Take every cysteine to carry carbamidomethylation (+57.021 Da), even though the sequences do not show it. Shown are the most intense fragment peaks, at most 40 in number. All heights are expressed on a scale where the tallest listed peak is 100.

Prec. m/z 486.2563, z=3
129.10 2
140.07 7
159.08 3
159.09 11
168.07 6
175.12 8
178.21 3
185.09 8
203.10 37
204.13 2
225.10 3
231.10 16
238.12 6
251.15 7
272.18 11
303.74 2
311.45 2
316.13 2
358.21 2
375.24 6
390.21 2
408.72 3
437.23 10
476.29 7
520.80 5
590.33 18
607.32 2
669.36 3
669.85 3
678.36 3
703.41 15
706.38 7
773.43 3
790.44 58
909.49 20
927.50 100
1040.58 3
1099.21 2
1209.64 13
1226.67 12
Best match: TEWIHSLNTSIR
Certainty: very high
Monoisotopic mass: 1455.7470 Da
Error: +0.0 ppm
Backbone bonds with an ion: 10 of 11
From protein: Alsin isoform X1 (LOC113501041, A0A7E5WAT5)
Precursor neutral mass: 1455.747 Da
Residues the ladder does not order: S10-I11
Annotation: 159.09 imm W, 175.12 y1, 203.10 a2, 225.10 internal HS, 231.10 b2, 251.15 internal IH, 316.13 internal EW, 358.21 y3-NH3, 375.24 y3, 437.23 internal WIH, 476.29 y4, 520.80 y9^2, 590.33 y5, 669.36 y11-H2O^2, 669.85 y11-NH3^2, 678.36 y11^2, 703.41 y6, 790.44 y7, 909.49 y8-H2O, 927.50 y8, 1040.58 y9, 1209.64 y10-NH3, 1226.67 y10

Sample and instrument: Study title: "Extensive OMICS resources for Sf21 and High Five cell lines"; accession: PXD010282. Species in the dataset: Spodoptera frugiperda and Trichoplusia ni. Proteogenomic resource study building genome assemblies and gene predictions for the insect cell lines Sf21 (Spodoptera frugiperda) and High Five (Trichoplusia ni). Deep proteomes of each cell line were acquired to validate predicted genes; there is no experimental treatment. Experimental condition: strain: High Five; material: cells; extract: tryptic peptides, high pH reversed-phase prefractionated; method: MaxQuant Andromeda peak list, HCD FTMS. Enzyme: trypsin. The peak lists were processed by MaxQuant, which moves fragments of known charge to their 1+ m/z.